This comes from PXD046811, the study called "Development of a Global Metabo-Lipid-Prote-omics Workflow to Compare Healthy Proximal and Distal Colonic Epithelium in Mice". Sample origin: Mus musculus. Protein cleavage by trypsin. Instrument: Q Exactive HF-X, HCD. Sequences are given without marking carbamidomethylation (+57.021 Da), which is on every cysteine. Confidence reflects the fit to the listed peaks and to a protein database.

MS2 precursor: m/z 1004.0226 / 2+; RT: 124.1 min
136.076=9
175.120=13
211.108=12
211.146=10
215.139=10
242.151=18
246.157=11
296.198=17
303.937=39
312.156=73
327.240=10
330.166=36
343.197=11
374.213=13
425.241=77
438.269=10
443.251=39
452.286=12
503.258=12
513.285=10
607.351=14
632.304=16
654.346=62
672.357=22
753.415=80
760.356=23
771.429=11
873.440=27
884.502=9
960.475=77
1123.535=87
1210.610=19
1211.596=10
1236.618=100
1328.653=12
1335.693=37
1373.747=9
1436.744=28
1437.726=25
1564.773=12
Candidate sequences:
#1 [Acetyl]-SVTLQTVLYSLQEEQAR (prob. 0.99)
Formula: C87H143N23O31; Calculated mass: 2006.0320 Da; Share of listed intensity explained: 82%; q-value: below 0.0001; From protein: Interferon-induced 35 kDa protein homolog (Ifi35, Q9D8C4); Position in protein: 2-18; Precursor neutral mass: 2006.031 Da; Residues whose order the peaks leave open: S1-T3
Peak labels:
ion	m/z
y10	1236.618
y9	1123.535
b7-H2O	753.415
y8	960.475
b4-H2O	425.241
b3-H2O	312.156
b6-H2O	654.346
b4	443.251
y11	1335.693
b3	330.166
y12	1436.744
y7	873.440
y6	760.356
b6	672.357
int(LQ)	242.151
y5	632.304
y1	175.120
y3	374.213
y4	503.258
b2-H2O	211.108
y13	1564.773
int(TLQ)	343.197
b7	771.429
y2	246.157
int(TL)	215.139
b8	884.502
immonium Y	136.076